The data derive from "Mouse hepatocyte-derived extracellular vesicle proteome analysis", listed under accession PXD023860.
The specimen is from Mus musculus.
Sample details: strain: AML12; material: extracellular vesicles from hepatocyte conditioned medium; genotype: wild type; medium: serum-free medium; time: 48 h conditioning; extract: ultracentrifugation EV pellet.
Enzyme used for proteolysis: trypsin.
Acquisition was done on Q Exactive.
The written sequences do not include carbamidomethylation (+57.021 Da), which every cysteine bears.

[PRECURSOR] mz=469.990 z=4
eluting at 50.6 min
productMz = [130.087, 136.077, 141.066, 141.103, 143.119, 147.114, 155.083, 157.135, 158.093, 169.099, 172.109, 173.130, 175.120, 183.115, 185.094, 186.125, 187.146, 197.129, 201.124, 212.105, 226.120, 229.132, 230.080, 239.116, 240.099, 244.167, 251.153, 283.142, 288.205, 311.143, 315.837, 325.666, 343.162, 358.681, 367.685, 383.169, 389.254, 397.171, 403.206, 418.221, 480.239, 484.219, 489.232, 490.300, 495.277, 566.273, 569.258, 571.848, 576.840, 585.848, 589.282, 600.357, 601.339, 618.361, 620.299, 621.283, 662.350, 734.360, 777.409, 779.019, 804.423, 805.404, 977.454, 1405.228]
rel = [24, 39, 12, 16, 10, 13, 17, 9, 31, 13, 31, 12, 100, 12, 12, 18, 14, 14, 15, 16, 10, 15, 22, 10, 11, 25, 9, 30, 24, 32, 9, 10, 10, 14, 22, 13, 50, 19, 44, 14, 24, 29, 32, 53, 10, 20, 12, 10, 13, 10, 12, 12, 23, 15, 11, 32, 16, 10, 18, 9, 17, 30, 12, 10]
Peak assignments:
| m/z | ion |
|---|---|
| 158.093 | y1-NH3 |
| 175.120 | y1 |
| 186.125 | y3-H2O^2 |
| 226.120 | int(APG) |
| 283.142 | int(PGQ) |
| 288.205 | y2 |
| 389.254 | y3 |
| 397.171 | b7^2 |
| 484.219 | int(DPRD) |
| 489.232 | b9^2 |
| 490.300 | y4 |
| 566.273 | b11^2 |
| 600.357 | y5-H2O |
| 601.339 | y5-NH3 |
| 618.361 | y5 |
| 621.283 | b12-H2O^2 |
| 734.360 | int(PRDN[+0.9840]HL) |
| 804.423 | y14^2 |
| 977.454 | b9 |
What it could be: {"GDPRDN[+0.9840]HLAPGQQTTLR": "very likely"}
Mods: deamidation on N6
Formula: C77H125N27O28
Share of listed intensity explained: 42%
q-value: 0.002
Protein's organism: Mus musculus
Measured neutral mass: 1875.931 Da
Residues whose order the peaks leave open: G1-P3, R4-H7, L8-A9, P10-G11